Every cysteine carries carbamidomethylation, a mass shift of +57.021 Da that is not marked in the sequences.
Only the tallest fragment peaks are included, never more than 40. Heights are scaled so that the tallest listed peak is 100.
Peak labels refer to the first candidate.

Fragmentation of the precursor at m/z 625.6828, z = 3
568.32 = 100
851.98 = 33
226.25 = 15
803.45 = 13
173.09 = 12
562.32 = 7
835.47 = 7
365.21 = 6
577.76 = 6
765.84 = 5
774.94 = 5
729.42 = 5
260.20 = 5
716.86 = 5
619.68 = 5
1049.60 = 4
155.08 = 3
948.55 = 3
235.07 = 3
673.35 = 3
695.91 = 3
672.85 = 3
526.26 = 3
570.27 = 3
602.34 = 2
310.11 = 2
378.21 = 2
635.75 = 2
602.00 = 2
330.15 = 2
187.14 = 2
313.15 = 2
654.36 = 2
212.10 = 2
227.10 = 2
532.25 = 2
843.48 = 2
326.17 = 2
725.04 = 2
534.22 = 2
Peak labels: {"260.20": "y2 +LK", "835.47": "y8", "948.55": "y9 +I", "1049.60": "y10 +T", "695.91": "y14++", "774.94": "y16++ +GT", "803.45": "y17++ +G", "851.98": "y18++ +P", "568.32": "y18+++", "602.00": "y19+++ +T", "173.09": "b2 +AT", "155.08": "b2-H2O", "619.68": "precursor-H2O+++", "212.10": "int(PGG)", "313.15": "int(TPGG)", "602.34": "y19+++ iso1"}
Leading candidate: ATPGGTGGVKTIGNYAAVLK (prob. 90%)
Theoretical neutral mass: 1874.0262 Da
Mass error: +0.2 ppm
Share of listed intensity explained: 70%
Bonds covered: 9 of 19
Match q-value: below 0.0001
Neutral mass: 1874.027 Da
Residues the ladder does not order: G5-T6, G7-K10, G13-V18, L19-K20

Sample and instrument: Sample from Arabidopsis thaliana. Sample details: strain: Col-0; genotype: wild type; material: shoot; treatment: abscisic acid (ABA); dose: 50 µM; time: 90 min; extract: phosphopeptide enrichment (HAMMOC). The proteins underwent trypsin digestion. Instrument = Q Exactive; fragmentation = HCD.